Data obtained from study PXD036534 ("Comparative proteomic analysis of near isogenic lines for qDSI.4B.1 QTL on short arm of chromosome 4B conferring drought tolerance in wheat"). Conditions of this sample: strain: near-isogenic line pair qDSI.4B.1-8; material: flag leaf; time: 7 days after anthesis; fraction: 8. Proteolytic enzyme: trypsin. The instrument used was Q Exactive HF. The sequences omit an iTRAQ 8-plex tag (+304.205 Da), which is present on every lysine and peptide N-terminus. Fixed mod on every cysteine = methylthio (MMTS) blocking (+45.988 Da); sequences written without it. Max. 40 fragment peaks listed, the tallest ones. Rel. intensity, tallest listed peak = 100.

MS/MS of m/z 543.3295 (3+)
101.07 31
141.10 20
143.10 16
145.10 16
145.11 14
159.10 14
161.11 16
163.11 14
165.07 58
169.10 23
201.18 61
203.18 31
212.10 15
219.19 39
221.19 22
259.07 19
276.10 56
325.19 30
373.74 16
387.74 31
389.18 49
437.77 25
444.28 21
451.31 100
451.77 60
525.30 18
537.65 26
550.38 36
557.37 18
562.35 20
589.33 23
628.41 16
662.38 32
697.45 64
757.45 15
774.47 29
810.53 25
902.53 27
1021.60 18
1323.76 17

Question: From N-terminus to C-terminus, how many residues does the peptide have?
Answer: 8 amino acid residues.

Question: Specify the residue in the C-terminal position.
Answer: K, that is, lysine.

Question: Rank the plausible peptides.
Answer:
  RLAEQFQK, almost certain

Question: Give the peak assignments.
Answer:
101.07 → immonium Q
387.74 → b4++
451.31 → y1+
451.77 → b5++
525.30 → b6++
537.65 → prec-NH3+++
557.37 → b2-NH3+
562.35 → y2-NH3+
589.33 → b7++
628.41 → b3-NH3+
757.45 → b4-NH3+
774.47 → b4+
902.53 → b5+

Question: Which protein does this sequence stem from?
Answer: Nascent polypeptide-associated complex subunit beta (A0A3B6IZX6), residues 127 to 134 (not unique: other genes encoding it, 9).

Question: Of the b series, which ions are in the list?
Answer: b4, b5, b6 and b7.

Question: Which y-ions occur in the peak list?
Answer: y1.